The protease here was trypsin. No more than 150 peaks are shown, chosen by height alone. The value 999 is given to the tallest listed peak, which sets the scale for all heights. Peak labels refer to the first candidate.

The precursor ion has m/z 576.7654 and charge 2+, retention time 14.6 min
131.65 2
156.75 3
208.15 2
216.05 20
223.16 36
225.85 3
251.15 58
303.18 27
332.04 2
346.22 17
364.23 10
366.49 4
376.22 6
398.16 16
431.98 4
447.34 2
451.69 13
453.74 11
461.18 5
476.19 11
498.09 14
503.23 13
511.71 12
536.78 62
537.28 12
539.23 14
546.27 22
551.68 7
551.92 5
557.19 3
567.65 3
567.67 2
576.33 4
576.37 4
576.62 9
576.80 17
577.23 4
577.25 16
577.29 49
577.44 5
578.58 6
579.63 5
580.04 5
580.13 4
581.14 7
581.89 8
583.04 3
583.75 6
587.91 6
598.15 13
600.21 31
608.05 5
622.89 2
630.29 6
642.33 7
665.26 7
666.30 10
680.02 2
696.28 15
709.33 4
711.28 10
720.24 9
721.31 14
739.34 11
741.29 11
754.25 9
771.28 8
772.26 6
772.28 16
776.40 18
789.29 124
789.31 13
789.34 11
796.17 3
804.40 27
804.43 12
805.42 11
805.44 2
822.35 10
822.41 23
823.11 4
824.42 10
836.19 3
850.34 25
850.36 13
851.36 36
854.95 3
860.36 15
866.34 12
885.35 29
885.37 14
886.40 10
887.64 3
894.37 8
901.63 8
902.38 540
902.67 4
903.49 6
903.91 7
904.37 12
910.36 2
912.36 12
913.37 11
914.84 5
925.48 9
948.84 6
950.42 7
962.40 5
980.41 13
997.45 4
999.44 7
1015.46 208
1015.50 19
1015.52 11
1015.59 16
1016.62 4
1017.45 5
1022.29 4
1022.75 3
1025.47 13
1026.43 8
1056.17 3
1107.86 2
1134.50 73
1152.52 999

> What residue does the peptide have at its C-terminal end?
Arginine, symbol R.

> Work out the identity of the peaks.
303.18: y2
546.27: y4
789.29: y5
902.38: y6
451.69: y6^2
1015.46: y7
251.15: b2
364.23: b3
721.31: b5
850.36: b6
771.28: y5-H2O
772.28: y5-NH3
885.35: y6-NH3
997.45: y7-H2O
346.22: b3-H2O
223.16: a2
1152.52: p
600.21: int LY[+79.9663]NE

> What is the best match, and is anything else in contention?
HILY[+79.9663]NEQR
ID confidence: 99%
Runners-up: none

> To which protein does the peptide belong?
Signal transducer and activator of transcription 5A (STAT5A, P42229), residues 111 to 118 (other genes whose proteins hold it: 1).

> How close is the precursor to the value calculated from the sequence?
Using the theoretical m/z of 576.7635, one obtains an error of +3.3 ppm.

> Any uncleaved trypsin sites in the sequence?
No missed sites.

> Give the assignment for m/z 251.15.
Peak m/z 251.15 -> b2: the first 2 residues (HI), charge 1+.